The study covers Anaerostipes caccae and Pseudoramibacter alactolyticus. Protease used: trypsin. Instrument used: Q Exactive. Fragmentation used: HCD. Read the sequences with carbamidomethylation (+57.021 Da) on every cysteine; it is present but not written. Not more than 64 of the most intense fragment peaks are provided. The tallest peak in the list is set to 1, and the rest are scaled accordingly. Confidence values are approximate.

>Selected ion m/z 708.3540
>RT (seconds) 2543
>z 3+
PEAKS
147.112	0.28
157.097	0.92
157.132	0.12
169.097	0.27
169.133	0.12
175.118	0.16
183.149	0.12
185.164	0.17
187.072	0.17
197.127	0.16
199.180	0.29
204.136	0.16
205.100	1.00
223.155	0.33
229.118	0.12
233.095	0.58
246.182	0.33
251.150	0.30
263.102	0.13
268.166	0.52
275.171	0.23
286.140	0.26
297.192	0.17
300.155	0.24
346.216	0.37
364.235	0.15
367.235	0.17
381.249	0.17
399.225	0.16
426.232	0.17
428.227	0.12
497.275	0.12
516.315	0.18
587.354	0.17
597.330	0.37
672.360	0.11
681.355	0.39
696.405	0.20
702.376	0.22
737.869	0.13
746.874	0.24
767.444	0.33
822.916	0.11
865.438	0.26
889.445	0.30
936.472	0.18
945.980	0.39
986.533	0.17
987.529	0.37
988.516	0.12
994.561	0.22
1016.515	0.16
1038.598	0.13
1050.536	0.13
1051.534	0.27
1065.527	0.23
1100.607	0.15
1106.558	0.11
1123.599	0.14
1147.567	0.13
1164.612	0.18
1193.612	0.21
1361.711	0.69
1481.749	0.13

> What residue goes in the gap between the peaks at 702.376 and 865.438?
The observed gap, 163.062, agrees with the residue mass of tyrosine (Y), 163.063.

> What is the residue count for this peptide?
The peptide is 21 residues long.

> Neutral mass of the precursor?
Multiplying (m/z − 1.00728) by 3 gives a neutral mass of 2122.040 Da.

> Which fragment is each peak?
y1 at 147.11, y2 at 204.14, y3 at 275.17, y6 at 516.32, y7 at 587.35, y8 at 702.38, y9 at 865.44, y10 at 936.47, y11 at 1065.53, y12 at 1193.61, y14 at 1361.71, y14++ at 681.36, y15++ at 746.87, y19++ at 945.98, b2 at 233.10, y14-H2O++ at 672.36, y15-H2O++ at 737.87, y17-H2O++ at 822.92, a2 at 205.10, internal DAV at 286.14, internal PAK at 297.19, internal LDA at 300.16, internal LDAV at 399.23, internal PAKE at 426.23

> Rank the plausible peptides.
TMLDAVMPAKEAYDAGIAAGK
Posterior probability: 99%
Close rivals: -

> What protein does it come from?
phosphoenolpyruvate--glycerone phosphotransferase (dhaL, E6MJW9, Pseudoramibacter alactolyticus), residues 140 to 160.

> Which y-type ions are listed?
y1, y2, y3, y6, y7, y8, y9, y10, y11, y12, y14, y15 and y19.

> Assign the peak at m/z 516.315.
The peak at m/z 516.315 is the ion y6, which here means the last 6 residues (GIAAGK), charge 1+.